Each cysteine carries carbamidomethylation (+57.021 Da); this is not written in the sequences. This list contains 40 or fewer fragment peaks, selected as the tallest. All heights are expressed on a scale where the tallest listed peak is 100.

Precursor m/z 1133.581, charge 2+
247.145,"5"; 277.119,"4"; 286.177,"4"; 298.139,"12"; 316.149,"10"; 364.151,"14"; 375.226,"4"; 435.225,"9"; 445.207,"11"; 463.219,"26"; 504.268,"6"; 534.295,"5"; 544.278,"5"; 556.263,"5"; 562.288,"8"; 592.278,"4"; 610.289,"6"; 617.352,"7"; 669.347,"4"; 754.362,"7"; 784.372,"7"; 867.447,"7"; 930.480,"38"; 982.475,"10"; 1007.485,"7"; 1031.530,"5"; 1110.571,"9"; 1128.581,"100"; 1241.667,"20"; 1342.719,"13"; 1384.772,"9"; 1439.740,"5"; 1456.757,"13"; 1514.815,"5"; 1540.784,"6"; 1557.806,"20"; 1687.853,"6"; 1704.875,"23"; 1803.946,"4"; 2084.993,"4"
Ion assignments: int. FV = 247.145, int. EF = 277.119, b3-H2O = 298.139, b3 = 316.149, int. SEF = 364.151, y3 = 375.226, a4 = 435.225, b4-H2O = 445.207, b4 = 463.219, y4 = 504.268, a5 = 534.295, b5-H2O = 544.278, int. PSELE = 556.263, b5 = 562.288, y5 = 617.352, int. PSELEL = 669.347, y8 = 930.480, b9-H2O = 1007.485, y9 = 1031.530, y10-H2O = 1110.571, y10 = 1128.581, y11 = 1241.667, y12 = 1342.719, y13-NH3 = 1439.740, y13 = 1456.757, y14-NH3 = 1540.784, y14 = 1557.806, y15-NH3 = 1687.853, y15 = 1704.875, y16 = 1803.946
Candidate: VSEFVFTNTLPTPSELELDK
Estimated confidence: 99%
PTMs: none
Share of listed intensity explained: 87%
Cleavages seen: 13 of 19
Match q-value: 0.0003
From protein: Ribose-phosphate pyrophosphokinase (prs, A0ABY3Z6E0)
Residues: 275-294
Organism: Streptomyces rimosus
Residues the ladder does not order: V1-E3, P13-E15, L18-K20

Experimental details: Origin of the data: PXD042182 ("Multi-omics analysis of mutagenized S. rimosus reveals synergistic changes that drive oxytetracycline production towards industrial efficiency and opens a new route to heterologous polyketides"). Organism: Streptomyces rimosus subsp. rimosus. The sample: material: cells. The digesting enzyme was trypsin. MS used: Q Exactive HF. The peak lists were processed by MaxQuant, which moves fragments of known charge to their 1+ m/z.